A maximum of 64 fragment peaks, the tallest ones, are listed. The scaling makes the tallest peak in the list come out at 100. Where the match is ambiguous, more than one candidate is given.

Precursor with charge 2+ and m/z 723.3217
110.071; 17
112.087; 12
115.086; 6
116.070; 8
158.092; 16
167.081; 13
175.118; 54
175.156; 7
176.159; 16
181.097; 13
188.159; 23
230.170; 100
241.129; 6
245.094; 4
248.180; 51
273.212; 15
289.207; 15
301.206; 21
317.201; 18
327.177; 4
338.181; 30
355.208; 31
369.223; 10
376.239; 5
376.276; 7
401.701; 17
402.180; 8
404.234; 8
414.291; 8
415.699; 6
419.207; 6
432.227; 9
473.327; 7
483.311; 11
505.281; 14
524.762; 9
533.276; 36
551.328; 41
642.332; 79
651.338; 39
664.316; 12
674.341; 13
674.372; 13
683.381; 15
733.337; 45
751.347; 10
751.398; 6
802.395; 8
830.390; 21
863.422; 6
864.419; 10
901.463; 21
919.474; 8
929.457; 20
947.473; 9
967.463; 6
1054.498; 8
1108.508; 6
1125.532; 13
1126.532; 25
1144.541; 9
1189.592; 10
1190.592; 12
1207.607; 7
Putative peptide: (tmt)-SSEMS(ph)PVPM(ox)R, probability 0.99
Molecular formula: C53[13C]4H98N14[15N]O22PS2
Error: -0.4 ppm
Explained intensity: 41%
From protein: Rap guanine nucleotide exchange factor 6 (RAPGEF6, Q8TEU7)
Position in protein: 1153-1162
Neutral mass: 1444.629 Da
What each peak is: 230.170 = intact tag | 175.118 = y1 | 733.337 = b5-H3PO4 | 551.328 = y5-CH4SO | 533.276 = b3 | 355.208 = y3-CH4SO | 830.390 = b6-H3PO4 | 929.457 = b7-H3PO4 | 317.201 = b1 | 158.092 = y1-NH3 | 289.207 = a1 | 505.281 = a3 | 112.087 = R-NH3 immonium | 664.316 = b4 | 402.180 = y3-NH3 | 404.234 = b2 | 419.207 = y3 | 376.239 = a2

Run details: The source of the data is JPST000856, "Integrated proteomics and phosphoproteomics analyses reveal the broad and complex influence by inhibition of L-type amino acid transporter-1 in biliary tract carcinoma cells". The sample analysed here came from Homo sapiens. Experimental condition: strain: KKU-213; material: biliary tract cancer cells; extract: IMAC phosphopeptide enrichment. Digestion: trypsin. Data acquired on Q Exactive.